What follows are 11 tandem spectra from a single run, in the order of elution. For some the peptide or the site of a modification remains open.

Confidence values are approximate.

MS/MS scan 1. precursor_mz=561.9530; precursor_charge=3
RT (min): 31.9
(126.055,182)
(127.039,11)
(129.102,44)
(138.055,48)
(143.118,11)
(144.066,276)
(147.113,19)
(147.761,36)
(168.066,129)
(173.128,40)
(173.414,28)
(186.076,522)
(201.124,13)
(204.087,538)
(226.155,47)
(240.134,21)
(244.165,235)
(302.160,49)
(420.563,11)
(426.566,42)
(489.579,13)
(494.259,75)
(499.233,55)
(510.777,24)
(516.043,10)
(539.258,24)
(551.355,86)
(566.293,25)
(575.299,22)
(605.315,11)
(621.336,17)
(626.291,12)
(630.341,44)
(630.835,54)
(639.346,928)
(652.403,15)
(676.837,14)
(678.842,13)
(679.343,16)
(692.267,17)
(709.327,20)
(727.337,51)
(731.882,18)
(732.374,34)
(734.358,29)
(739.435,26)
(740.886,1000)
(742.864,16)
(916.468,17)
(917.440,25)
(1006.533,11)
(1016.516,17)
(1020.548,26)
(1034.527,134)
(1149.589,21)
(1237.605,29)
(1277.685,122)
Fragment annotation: y1 +K = 147.113, y2 +P = 244.165, y5 +PPL = 551.355, b5 = 539.258, y1-H2O = 129.102, y2-H2O = 226.155, b2-H2O = 240.134
Peptide matches:
* KESGHS(hexnac)T(hexnac)PPLPK: 0.25
* KES(hexnac)GHS(hexnac)TPPLPK: 0.15

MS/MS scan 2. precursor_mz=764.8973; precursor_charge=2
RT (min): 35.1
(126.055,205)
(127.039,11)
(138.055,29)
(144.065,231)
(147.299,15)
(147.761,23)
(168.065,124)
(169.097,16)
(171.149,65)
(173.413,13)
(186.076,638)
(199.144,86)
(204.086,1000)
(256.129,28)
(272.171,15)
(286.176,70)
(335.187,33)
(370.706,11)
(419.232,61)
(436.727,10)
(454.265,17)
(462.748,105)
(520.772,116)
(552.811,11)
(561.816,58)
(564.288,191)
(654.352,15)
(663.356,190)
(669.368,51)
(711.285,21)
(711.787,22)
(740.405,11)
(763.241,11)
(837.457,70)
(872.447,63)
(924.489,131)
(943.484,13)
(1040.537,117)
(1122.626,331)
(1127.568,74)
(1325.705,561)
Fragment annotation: nothing assigned
Peptide matches: unidentified

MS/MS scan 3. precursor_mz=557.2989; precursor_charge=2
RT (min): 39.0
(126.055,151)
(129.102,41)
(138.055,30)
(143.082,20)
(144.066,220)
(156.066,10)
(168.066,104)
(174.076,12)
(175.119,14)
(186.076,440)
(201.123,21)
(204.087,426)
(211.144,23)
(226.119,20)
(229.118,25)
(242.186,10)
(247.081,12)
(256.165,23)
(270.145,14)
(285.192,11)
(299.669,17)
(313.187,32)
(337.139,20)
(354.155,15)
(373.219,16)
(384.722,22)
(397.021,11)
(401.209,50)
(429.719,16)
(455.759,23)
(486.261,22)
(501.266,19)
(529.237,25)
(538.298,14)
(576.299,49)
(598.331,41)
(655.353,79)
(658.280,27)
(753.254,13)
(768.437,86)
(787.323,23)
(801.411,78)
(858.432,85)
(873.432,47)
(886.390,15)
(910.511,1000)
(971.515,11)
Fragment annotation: y1 +R = 175.119, y3 +PT(hexnac) = 576.299, y5 +PQ = 801.411, y5++ = 401.209, y6 +G = 858.432, y6++ = 429.719, y7 +L = 971.515, y7++ = 486.261, b2 +AA = 143.082, b3 +L = 256.165, b4 +G = 313.187, b6 +PQ = 538.298, a4 = 285.192
Peptide matches:
* AALGPQPT(hexnac)R: 0.40

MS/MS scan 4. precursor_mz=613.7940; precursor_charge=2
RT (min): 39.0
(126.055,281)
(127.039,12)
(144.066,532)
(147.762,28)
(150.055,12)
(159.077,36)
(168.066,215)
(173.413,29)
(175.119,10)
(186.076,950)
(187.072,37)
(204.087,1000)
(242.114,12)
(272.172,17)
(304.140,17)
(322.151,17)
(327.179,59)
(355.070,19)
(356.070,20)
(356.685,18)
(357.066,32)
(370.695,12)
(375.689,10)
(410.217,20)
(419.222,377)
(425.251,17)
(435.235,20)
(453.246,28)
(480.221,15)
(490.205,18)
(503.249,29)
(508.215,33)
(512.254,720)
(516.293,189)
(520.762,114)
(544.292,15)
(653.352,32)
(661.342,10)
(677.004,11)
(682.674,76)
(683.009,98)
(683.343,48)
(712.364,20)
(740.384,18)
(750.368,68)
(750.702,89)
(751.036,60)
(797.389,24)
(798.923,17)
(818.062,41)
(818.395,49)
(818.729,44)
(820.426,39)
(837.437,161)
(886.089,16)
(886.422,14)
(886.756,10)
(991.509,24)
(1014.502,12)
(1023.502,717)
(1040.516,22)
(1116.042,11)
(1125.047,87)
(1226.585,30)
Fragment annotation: nothing assigned
Peptide matches: no reliable match

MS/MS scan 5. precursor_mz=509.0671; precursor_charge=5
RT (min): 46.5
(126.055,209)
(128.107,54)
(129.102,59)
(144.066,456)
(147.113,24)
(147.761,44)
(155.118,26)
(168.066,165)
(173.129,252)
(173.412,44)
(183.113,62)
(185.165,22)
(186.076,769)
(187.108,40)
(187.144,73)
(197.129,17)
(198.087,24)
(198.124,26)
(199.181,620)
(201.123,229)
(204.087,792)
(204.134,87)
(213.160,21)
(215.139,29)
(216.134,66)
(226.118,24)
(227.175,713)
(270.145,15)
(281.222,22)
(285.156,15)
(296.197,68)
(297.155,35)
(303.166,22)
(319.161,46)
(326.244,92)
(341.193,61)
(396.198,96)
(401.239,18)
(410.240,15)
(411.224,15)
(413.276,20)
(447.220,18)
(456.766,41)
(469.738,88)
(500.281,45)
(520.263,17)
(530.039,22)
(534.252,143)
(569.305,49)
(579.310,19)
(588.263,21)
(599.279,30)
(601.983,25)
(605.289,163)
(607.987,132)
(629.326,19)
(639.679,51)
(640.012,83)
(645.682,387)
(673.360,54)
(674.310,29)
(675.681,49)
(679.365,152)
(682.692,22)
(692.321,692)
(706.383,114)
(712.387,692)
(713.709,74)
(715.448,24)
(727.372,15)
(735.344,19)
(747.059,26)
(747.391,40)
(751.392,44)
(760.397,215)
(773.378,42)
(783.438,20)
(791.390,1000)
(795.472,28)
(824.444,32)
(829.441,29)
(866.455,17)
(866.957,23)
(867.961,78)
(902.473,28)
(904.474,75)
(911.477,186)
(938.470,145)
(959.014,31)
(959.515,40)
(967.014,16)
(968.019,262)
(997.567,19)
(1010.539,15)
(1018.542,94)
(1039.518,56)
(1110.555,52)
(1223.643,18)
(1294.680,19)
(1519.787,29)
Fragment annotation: nothing assigned
Peptide matches: unknown

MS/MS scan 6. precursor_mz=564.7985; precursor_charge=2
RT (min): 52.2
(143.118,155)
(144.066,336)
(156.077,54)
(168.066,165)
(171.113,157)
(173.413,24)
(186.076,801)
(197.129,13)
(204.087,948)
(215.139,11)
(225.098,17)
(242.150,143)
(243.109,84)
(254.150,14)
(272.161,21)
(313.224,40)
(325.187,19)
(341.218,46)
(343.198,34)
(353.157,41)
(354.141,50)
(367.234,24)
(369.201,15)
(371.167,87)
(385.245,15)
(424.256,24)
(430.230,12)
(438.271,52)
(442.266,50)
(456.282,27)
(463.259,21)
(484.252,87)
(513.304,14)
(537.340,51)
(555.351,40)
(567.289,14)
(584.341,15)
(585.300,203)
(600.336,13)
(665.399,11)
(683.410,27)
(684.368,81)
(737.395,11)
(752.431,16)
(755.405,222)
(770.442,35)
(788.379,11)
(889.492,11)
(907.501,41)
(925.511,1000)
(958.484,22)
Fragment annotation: y1 +H = 156.077, y2 +S = 243.109, y3 +Q = 371.167, y4 +L = 484.252, y5 +T(hexnac) = 788.379, y7 +AV = 958.484, b2 +AV = 171.113, b3 +A = 242.150, b4 +V = 341.218, y2-H2O = 225.098, y3-H2O = 353.157, y3-NH3 = 354.141, a2 = 143.118, a4 = 313.224
Peptide matches:
* AVAVT(hexnac)LQSH: 0.65

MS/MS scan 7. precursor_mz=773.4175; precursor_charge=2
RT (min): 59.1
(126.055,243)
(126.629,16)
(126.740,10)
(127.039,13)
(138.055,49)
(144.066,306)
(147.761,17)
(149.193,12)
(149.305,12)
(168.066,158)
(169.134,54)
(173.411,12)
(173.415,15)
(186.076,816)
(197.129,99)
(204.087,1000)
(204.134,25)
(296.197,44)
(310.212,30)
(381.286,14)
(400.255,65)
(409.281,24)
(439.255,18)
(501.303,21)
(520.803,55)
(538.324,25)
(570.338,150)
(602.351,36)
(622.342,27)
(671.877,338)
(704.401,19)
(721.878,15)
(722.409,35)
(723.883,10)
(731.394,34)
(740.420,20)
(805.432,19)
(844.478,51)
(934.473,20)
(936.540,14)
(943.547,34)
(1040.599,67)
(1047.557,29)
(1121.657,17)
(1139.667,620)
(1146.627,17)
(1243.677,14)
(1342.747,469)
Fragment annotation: nothing assigned
Peptide matches: no confident match

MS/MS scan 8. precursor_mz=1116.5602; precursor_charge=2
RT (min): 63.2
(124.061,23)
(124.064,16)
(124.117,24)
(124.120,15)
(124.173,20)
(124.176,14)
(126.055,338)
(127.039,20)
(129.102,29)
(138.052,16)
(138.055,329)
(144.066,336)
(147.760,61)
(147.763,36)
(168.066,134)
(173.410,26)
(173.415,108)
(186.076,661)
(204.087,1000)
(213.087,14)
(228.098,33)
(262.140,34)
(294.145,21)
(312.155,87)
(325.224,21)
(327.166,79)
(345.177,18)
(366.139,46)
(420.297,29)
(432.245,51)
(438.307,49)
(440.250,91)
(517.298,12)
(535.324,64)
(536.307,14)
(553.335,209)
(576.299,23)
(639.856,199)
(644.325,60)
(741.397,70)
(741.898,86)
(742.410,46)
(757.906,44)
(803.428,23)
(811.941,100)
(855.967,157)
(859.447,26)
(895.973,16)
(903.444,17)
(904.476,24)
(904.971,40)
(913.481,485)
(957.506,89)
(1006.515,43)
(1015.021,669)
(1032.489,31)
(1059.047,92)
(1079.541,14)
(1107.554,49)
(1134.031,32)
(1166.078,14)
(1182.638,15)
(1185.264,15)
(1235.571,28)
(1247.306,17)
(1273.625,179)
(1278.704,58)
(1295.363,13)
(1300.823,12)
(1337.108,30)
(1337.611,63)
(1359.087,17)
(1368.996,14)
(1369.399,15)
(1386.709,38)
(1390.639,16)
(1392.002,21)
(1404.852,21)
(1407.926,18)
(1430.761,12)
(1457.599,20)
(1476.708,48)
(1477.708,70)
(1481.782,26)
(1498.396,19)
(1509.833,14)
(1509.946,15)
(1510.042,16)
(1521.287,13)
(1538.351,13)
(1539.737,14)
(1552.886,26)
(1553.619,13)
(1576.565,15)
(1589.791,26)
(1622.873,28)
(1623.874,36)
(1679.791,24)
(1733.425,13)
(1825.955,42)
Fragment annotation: y2 +DK = 262.140, y4 +AV = 432.245, y6 +PD = 644.325, y9 +AST = 903.444, y13 = 1679.791, y17++ = 1059.047, b2 +DP = 213.087, b3 +V = 312.155, b4 +K = 440.250, b5 +L = 553.335, y1-H2O = 129.102, b3-H2O = 294.145, b5-H2O = 535.324, b5-NH3 = 536.307, parent-H2O++ = 1107.554
Peptide matches:
* DPVKLPT(hexnac)T(hexnac)AASTPDAVDK: 0.30

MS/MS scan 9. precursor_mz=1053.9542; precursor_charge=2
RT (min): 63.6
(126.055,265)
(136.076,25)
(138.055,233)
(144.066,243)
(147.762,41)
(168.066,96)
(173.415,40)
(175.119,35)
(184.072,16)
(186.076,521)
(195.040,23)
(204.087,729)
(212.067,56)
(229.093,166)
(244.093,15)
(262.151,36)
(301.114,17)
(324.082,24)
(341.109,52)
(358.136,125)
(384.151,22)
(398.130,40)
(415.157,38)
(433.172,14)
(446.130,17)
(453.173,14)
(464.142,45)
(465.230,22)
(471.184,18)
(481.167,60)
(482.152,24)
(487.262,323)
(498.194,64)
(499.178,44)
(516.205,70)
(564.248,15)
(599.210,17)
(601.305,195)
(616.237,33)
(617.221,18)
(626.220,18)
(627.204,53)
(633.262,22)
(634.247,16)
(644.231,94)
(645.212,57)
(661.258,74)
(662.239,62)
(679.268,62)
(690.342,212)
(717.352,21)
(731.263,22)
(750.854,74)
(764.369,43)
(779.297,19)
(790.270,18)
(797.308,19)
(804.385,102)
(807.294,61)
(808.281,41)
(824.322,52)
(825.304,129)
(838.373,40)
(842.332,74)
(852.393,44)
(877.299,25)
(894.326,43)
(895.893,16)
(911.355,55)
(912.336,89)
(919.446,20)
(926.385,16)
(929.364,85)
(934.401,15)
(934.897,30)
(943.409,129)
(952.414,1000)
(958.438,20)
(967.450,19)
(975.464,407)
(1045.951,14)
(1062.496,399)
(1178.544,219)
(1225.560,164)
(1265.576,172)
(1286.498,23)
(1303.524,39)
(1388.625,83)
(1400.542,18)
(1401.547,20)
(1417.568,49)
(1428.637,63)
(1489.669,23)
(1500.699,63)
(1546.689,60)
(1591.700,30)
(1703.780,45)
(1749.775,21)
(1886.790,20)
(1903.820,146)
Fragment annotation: y1 +R = 175.119, y2 +S(hexnac) = 465.230, y4 +PQ = 690.342, y5 +N = 804.385, y6 +Y = 967.450, y8 +PN = 1178.544, y9 +S = 1265.576, y10 +Y = 1428.637, y11 +Y = 1591.700, y13 +GT = 1749.775, b2 +NN = 229.093, b3 +E = 358.136, b4 +G = 415.157, b5 +T = 516.205, b6 +Y = 679.268, b7 +Y = 842.332, b8 +S = 929.364, b11 +PNY = 1303.524, b12 +N = 1417.568, y12-NH3++ = 838.373, b2-NH3 = 212.067, b3-NH3 = 341.109, b4-NH3 = 398.130, b5-H2O = 498.194, b5-NH3 = 499.178, b6-H2O = 661.258, b6-NH3 = 662.239, b7-H2O = 824.322, b7-NH3 = 825.304, b8-H2O = 911.355, b8-NH3 = 912.336, b11-NH3 = 1286.498, b12-NH3 = 1400.542, NEG internal = 301.114, imm. Y = 136.076, b12-NH3 isotope = 1401.547
Peptide matches:
* NNEGTYYSPNYNPQS(hexnac)R: 0.80

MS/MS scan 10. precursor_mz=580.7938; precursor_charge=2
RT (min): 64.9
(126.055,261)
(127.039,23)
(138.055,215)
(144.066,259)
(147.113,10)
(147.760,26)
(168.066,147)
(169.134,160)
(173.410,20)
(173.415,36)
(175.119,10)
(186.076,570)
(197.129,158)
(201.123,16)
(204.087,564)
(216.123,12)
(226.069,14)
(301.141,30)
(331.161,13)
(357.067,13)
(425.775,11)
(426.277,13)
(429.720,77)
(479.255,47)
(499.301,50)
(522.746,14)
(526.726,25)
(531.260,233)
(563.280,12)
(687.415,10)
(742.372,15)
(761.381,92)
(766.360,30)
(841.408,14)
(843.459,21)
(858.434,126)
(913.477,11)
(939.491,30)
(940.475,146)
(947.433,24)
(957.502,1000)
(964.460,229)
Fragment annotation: y1 +R = 175.119, y5 = 766.360, y7 +PT = 964.460, y8++ +P = 531.260, b2 +VP = 197.129, y7-NH3 = 947.433, y8-NH3++ = 522.746, a2 = 169.134
Peptide matches:
* VPPTTEGT(hexnac)R: 0.55
* VPPT(hexnac)TEGTR: 0.20
* VPPTT(hexnac)EGTR: 0.15

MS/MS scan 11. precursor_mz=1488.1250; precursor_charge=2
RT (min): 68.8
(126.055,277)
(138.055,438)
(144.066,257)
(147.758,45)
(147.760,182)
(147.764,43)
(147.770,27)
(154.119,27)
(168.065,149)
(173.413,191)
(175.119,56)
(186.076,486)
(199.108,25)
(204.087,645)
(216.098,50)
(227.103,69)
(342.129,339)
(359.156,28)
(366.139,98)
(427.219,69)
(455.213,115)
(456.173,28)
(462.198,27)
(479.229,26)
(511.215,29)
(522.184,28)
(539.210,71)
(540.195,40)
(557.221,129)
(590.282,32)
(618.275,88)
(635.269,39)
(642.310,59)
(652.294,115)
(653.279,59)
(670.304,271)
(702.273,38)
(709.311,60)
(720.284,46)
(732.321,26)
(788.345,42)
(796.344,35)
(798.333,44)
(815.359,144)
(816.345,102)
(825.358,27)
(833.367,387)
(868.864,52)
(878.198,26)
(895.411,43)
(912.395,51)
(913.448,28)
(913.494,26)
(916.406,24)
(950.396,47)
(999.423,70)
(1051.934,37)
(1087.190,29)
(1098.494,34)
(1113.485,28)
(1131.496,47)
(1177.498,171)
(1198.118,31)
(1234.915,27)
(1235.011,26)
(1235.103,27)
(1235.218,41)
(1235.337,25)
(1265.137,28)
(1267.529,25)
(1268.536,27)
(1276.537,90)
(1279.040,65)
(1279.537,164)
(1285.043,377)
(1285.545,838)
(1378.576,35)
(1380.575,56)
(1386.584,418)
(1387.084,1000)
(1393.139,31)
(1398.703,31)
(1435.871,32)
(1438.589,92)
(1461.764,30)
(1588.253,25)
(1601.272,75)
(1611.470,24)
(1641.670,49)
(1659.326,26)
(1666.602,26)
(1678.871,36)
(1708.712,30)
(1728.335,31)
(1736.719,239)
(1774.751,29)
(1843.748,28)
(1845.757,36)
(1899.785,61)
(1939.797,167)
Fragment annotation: y1 +R = 175.119, y6 = 825.358, y7 +S = 912.395, y8 +S = 999.423, y9 +V = 1098.494, y20++ = 1267.529, y22++ +PE = 1380.575, b2 +TN = 216.098, b5 +PED = 557.221, b6 +I = 670.304, b7 +Y = 833.367, b10 +PSN = 1131.496, b5-H2O = 539.210, b5-NH3 = 540.195, b6-H2O = 652.294, b6-NH3 = 653.279, b7-H2O = 815.359, b7-NH3 = 816.345, b10-H2O = 1113.485, a6 = 642.310
Peptide matches:
* TNPEDIYPSNPT(hexnac)DDDVSSGSSS(hexnac)ER: 0.10
* TNPEDIYPSNPT(hexnac)DDDVSSGSS(hexnac)SER: 0.10
* TNPEDIYPSNPT(hexnac)DDDVSSGS(hexnac)SSER: 0.10

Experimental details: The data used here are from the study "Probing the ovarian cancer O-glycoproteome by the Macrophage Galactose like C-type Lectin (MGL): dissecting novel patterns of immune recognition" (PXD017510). Sample source (organism): Homo sapiens. The sample: strain: SKOV-3; material: total cell lysate; genotype: COSMC knockout (SimpleCell); medium: McCoy's 5a with 10% fetal calf serum; health: ovarian cancer; extract: VVA lectin weak affinity chromatography Tn-glycopeptide enrichment. For digestion, trypsin was used. Fragmentation by HCD; spectra measured on Orbitrap Fusion.